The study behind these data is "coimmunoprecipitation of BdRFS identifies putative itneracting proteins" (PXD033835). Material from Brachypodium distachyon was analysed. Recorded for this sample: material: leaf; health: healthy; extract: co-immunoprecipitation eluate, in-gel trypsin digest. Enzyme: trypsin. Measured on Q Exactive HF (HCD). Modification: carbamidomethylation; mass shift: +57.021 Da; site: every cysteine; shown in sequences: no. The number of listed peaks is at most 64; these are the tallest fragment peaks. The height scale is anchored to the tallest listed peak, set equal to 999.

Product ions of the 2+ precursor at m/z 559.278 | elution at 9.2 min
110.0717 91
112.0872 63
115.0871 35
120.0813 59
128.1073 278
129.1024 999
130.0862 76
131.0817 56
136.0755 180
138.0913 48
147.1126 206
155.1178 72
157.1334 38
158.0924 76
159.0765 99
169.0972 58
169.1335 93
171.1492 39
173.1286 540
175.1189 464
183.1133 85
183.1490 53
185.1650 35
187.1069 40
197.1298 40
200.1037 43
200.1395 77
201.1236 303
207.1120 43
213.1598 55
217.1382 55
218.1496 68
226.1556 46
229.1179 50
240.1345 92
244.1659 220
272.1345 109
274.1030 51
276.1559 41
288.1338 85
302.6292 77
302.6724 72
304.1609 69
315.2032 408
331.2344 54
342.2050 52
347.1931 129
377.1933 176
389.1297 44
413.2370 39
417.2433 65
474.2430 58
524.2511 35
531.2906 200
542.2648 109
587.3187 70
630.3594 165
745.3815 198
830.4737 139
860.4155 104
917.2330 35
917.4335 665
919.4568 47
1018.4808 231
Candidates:
1. VTGDDVNLER - 0.99
Formula: C45H76N14O19 | Explained intensity: 41% | Bond coverage: 9 of 9 | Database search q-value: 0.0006 | Order not fixed by the main ion series: none
Fragment matches: 112.0872 (imm R-NH3) | 158.0924 (y1-NH3) | 173.1286 (a2) | 175.1189 (y1) | 183.1133 (b2-H2O) | 201.1236 (b2) | 240.1345 (b3-H2O) | 274.1030 (int. TGD) | 304.1609 (y2) | 389.1297 (int. TGDD) | 417.2433 (y3) | 531.2906 (y4) | 630.3594 (y5) | 745.3815 (y6) | 860.4155 (y7) | 917.4335 (y8) | 1018.4808 (y9)